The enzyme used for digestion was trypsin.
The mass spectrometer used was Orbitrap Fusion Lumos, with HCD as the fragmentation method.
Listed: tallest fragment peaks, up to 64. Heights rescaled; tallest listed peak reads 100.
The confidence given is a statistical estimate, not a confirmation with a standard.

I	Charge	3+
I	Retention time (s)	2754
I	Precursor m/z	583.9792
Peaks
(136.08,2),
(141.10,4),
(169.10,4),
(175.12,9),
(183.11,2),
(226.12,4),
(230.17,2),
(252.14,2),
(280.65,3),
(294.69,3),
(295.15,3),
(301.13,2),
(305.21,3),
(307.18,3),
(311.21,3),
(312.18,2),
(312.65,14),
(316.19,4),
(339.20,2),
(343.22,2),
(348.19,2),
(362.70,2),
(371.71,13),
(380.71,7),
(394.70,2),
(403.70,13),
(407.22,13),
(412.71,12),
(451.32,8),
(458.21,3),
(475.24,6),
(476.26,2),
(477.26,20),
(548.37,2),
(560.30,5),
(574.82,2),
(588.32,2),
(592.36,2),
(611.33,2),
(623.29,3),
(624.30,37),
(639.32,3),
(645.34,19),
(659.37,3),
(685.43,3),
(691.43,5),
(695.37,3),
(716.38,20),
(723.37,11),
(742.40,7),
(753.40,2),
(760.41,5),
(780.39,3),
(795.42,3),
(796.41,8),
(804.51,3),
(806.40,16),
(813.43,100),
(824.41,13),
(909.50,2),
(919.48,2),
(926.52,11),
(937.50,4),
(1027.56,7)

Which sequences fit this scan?
1. [+304.2071]-GDM[+15.9949]VTLPAGIYHR - 99%

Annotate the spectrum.
136.08 immonium Y | 141.10 internal-PA-CO | 169.10 internal-PA | 175.12 y1 | 226.12 internal-PAG | 295.15 y2-NH3 | 301.13 internal-YH | 305.21 whole tag | 312.18 y2 | 339.20 internal-LPAG | 407.22 y7++ | 458.21 y3-NH3 | 475.24 y3 | 477.26 b2 | 560.30 b3-CH4SO | 588.32 y4 | 624.30 b3 | 639.32 internal-PAGIYH | 645.34 y5 | 659.37 b4-CH4SO | 695.37 a4 | 716.38 y6 | 723.37 b4 | 760.41 b5-CH4SO | 796.41 y7-NH3 | 806.40 b5-H2O | 813.43 y7 | 824.41 b5 | 909.50 y8-NH3 | 919.48 b6-H2O | 926.52 y8 | 937.50 b6 | 1027.56 y9

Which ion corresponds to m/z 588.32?
The peak at m/z 588.32 is assigned to y4, which represents the last 4 residues (IYHR), charge 1+.

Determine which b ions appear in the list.
b2, b3, b4, b5 and b6.